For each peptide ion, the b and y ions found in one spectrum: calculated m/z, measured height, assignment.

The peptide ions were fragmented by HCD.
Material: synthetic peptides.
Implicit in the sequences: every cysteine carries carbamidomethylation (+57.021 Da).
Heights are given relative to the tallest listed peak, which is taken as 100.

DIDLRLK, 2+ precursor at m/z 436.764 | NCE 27
<peaks>
• 147.113/4.1 (y1+)
• 229.118/16.3 (b2+)
• 260.197/2.0 (y2+)
• 265.195/2.0 (y4++)
• 322.708/7.1 (y5++)
• 344.145/6.1 (b3+)
• 379.250/19.4 (y6++)
• 416.298/5.1 (y3+)
• 529.382/23.5 (y4+)
• 613.330/4.1 (b5+)
• 644.409/100.0 (y5+)
• 726.414/3.1 (b6+)
</peaks>

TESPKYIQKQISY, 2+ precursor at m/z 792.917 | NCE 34
<peaks>
• 182.081/23.0 (y1+)
• 231.098/100.0 (b2+)
• 269.113/45.0 (y2+)
• 318.130/22.0 (b3+)
• 382.197/4.0 (y3+)
• 415.182/3.0 (b4+)
• 474.245/2.0 (b8++)
• 510.256/3.0 (y4+)
• 538.293/4.0 (b9++)
• 543.277/7.0 (b5+)
• 585.830/2.0 (y9++)
• 602.322/30.0 (b10++)
• 634.356/7.0 (y10++)
• 638.351/13.0 (y5+)
• 658.864/7.0 (b11++)
• 677.872/4.0 (y11++)
• 702.380/2.0 (b12++)
• 706.341/29.0 (b6+)
• 766.409/6.0 (y6+)
• 819.425/25.0 (b7+)
• 879.493/5.0 (y7+)
• 947.483/24.0 (b8+)
• 1042.557/4.0 (y8+)
• 1075.578/17.0 (b9+)
• 1170.652/2.0 (y9+)
• 1203.637/5.0 (b10+)
• 1267.704/4.0 (y10+)
• 1354.737/3.0 (y11+)
</peaks>

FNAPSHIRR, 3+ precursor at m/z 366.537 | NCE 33
<peaks>
• 175.119/67.0 (y1+)
• 262.119/24.0 (b2+)
• 291.185/16.0 (y4++)
• 331.220/5.0 (y2+)
• 334.701/29.0 (y5++)
• 383.228/100.0 (y6++)
• 418.746/72.0 (y7++)
• 444.304/7.0 (y3+)
• 475.768/58.0 (y8++)
• 581.363/7.0 (y4+)
• 668.395/10.0 (y5+)
• 765.448/12.0 (y6+)
</peaks>